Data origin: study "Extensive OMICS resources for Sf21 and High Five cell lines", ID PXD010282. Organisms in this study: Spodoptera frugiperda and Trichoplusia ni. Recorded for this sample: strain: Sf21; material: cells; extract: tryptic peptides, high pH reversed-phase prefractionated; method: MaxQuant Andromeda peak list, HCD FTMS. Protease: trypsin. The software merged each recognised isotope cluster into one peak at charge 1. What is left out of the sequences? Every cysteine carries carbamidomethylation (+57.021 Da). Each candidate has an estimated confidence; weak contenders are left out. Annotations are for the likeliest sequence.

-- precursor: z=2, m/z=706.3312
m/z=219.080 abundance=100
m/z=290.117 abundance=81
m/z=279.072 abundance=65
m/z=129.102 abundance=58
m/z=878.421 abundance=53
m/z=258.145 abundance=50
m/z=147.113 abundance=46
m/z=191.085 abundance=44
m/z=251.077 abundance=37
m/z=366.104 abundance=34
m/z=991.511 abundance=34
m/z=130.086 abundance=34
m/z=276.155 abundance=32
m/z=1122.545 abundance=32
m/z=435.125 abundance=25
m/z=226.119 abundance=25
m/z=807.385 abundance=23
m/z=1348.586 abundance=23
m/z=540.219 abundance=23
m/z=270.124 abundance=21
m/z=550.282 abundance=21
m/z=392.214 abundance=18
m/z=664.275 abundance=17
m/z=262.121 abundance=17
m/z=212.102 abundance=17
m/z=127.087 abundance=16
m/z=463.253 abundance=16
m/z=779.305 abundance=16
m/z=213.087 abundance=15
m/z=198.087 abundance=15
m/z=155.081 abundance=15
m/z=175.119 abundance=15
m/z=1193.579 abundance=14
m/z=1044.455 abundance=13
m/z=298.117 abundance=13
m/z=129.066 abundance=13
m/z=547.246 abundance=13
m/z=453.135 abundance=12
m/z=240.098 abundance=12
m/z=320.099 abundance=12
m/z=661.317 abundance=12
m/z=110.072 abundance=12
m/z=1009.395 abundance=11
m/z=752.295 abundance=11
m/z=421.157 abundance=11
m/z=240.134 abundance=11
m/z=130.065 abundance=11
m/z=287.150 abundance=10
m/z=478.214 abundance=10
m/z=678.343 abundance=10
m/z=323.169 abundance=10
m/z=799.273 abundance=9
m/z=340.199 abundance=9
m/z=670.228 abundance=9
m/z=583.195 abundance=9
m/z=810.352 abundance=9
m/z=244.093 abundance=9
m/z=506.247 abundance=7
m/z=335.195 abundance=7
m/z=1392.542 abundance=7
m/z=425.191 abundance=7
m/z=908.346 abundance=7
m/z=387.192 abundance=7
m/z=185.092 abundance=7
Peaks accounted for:
* 147.113 = y1
* 335.195 = y3
* 392.214 = y4
* 463.253 = y5
* 550.282 = y6
* 678.343 = y7
* 807.385 = y8
* 878.421 = y9
* 991.511 = y10
* 1122.545 = y11
* 1193.579 = y12
* 219.080 = b2
* 290.117 = b3
* 421.157 = b4
* 129.102 = y1-H2O
* 130.086 = y1-NH3
* 661.317 = y7-NH3
* 155.081 = b2-CH4SO
* 226.119 = b3-CH4SO
* 191.085 = a2
* 262.121 = a3
* 129.066 = int AG
First choice: M(ox)AAMLAEQSAGSTK
Confidence: 0.99
Elemental formula: C56H98N16O22S2 | Precursor mass error: -0.3 ppm | Intensity explained: 50% | Cleavages seen: 11 of 13 | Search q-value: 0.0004